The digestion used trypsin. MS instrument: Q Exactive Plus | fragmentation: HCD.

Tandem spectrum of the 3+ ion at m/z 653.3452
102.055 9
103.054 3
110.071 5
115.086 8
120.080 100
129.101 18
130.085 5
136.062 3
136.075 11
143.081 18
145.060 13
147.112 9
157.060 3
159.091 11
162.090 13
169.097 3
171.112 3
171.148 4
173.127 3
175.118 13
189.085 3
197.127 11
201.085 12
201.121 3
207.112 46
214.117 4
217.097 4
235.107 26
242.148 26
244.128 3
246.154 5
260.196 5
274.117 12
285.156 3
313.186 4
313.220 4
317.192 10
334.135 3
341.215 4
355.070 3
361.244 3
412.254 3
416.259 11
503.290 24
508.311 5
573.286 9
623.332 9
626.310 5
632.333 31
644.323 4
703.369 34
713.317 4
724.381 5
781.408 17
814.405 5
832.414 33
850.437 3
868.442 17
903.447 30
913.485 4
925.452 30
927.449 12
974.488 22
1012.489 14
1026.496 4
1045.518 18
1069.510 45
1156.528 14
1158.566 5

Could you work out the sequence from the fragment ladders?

Precursor record: m/z 653.3452 | charge 3+ | neutral mass 1957.014 Da.

y ladder (C-terminus first), start = water + proton (19.018):
y1 175.118: +156.100 = R
y2 246.154: +71.036 = A
y3 317.192: +71.038 = A
y4 416.259: +99.067 = V
y5 503.290: +87.031 = S
y6 632.333: +129.043 = E
y7 703.369: +71.036 = A
y8 832.414: +129.045 = E
y9 903.447: +71.033 = A
y10 974.488: +71.041 = A
y11 1045.518: +71.030 = A
Interval from the last y ion to the full peptide (MH+): 912.50 = a gap that this step does not resolve

Here is the b series, read from the N-terminus and starting from a proton (1.007):
b2 143.081: +142.074 = perhaps A + A
b3 242.148: +99.067 = V
b4 341.215: +99.067 = V
b5 412.254: +71.039 = A
b? 913.485: +501.231 = a gap that this step does not resolve

Together the steps give [142.074 Da]VVA[501.231 Da]AAAEAESVAAR, with each open stretch written as its mass.

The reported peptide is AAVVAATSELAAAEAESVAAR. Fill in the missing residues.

142.074 = AA (calculated 142.074)
501.231 = ATSEL (calculated 501.243)
Peptide mass: 1957.012 Da (calculated).

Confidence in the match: 0.99
Peak labels: 102.055 (Imm-E); 115.086 (a2+); 143.081 (b2+); 175.118 (y1+); 214.117 (internal AAA); 242.148 (b3+); 244.128 (internal AAT); 246.154 (y2+); 313.220 (a4+); 317.192 (y3+); 341.215 (b4+); 412.254 (b5+); 416.259 (y4+); 503.290 (y5+); 632.333 (y6+); 644.323 (y13++); 703.369 (y7+); 814.405 (y8-H2O+); 832.414 (y8+); 903.447 (y9+); 913.485 (b10+); 974.488 (y10+); 1045.518 (y11+)